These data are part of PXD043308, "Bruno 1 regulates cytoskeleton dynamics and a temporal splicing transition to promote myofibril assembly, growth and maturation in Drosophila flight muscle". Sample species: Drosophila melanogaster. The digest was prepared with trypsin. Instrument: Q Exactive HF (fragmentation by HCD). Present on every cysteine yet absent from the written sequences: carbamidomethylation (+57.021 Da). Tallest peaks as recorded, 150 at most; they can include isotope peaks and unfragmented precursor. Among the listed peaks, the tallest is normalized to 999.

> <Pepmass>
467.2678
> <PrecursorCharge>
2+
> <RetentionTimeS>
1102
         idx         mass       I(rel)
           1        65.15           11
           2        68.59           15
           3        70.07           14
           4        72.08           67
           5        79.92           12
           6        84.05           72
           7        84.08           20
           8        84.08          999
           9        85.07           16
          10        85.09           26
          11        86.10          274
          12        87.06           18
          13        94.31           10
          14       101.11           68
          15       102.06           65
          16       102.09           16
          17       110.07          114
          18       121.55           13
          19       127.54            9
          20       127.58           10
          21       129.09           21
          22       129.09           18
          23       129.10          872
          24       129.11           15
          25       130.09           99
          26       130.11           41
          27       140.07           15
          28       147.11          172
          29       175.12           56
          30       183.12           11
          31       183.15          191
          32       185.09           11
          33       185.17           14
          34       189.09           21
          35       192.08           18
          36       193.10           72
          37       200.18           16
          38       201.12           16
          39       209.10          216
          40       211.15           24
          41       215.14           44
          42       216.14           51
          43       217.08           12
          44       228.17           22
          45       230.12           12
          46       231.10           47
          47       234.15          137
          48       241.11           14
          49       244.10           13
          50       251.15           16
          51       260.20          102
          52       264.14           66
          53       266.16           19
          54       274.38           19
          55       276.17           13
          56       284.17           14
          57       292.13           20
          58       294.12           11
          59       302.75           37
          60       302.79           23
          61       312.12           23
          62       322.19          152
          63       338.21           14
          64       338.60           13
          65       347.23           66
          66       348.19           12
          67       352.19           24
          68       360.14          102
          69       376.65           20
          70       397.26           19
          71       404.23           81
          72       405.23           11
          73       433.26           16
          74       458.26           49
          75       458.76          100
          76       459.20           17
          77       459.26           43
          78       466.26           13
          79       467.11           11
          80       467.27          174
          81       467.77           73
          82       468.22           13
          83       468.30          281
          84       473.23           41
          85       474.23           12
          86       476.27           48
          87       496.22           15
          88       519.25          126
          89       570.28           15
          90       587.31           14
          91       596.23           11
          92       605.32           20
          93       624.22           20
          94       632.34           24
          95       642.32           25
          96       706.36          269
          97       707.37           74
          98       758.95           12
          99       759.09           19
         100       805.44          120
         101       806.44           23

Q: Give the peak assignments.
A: 72.08 is immonium V; 84.05 is immonium E-H2O; 84.08 is immonium K-NH3; 85.09 is immonium K-NH3 isotope; 86.10 is immonium L/I; 101.11 is a1; 102.06 is immonium E; 129.10 is y1-H2O; 130.09 is y1-NH3; 130.11 is y1-H2O isotope; 147.11 is y1; 200.18 is a2; 211.15 is b2-NH3; 216.14 is y2-H2O; 228.17 is b2; 234.15 is y2; 347.23 is y3; 360.14 is internal TEE; 458.26 is b4; 458.76 is p-NH3++; 467.27 is p++; 467.77 is p++ isotope; 473.23 is internal TEEL; 474.23 is internal TEEL isotope; 476.27 is y4; 570.28 is b5-NH3; 587.31 is b5; 605.32 is y5; 706.36 is y6; 707.37 is y6 isotope; 805.44 is y7; 806.44 is y7 isotope

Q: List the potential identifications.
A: KVTEELSK
Estimated probability: 99%
Close rivals: none

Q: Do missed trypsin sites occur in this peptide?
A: 1; cleavage was missed after K1.

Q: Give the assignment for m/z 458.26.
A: Ion b4 is the peak at m/z 458.26: the first 4 residues (KVTE), charge 1+.

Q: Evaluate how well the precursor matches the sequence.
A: Against the calculated m/z of 467.2662, the error is +3.4 ppm.

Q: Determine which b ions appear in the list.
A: b2, b4 and b5.